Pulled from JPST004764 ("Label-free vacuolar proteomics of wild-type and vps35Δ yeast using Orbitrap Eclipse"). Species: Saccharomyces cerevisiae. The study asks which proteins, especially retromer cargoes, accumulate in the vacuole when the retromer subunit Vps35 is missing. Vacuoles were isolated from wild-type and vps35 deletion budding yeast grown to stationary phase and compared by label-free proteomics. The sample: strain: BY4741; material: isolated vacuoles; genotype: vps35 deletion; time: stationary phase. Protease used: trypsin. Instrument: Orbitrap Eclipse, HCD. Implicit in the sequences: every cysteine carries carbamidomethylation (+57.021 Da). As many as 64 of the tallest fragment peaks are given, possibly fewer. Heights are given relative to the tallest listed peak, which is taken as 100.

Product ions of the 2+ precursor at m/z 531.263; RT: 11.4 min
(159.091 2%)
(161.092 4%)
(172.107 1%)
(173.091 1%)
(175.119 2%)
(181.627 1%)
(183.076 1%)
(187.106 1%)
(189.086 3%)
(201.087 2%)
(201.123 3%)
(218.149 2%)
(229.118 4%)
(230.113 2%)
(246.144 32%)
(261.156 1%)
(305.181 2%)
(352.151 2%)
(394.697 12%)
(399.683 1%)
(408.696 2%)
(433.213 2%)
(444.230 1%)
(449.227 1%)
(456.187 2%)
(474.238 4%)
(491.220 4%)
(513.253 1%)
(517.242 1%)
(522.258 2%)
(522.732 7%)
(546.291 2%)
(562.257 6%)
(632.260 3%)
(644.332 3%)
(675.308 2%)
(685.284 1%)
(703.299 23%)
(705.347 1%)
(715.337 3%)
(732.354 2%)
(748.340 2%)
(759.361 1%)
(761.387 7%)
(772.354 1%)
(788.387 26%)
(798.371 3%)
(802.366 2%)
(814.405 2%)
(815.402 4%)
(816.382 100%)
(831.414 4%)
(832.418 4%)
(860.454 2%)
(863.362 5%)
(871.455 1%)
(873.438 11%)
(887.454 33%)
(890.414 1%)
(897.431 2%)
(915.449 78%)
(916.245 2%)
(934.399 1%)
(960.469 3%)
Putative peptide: TSGDRDAIVQ (0.99)
Calculated monoisotopic mass: 1060.5149 Da | Share of listed intensity explained: 75% | Cleavages seen: 7 of 9 | Organism: Saccharomyces cerevisiae | Stretches of unproven order: G3-R5
Interpreted peaks:
mz,ion
161.092,a2
189.086,b2
229.118,y2-17
246.144,y2
352.151,b7^2+
408.696,b8^2+
449.227,b9-18^2+
517.242,b5
522.258,precursor-18^2+
632.260,b6
675.308,a7
685.284,b7-18
703.299,b7
788.387,a8
798.371,b8-18
816.382,b8
873.438,y8
887.454,a9
897.431,b9-18
915.449,b9
960.469,y9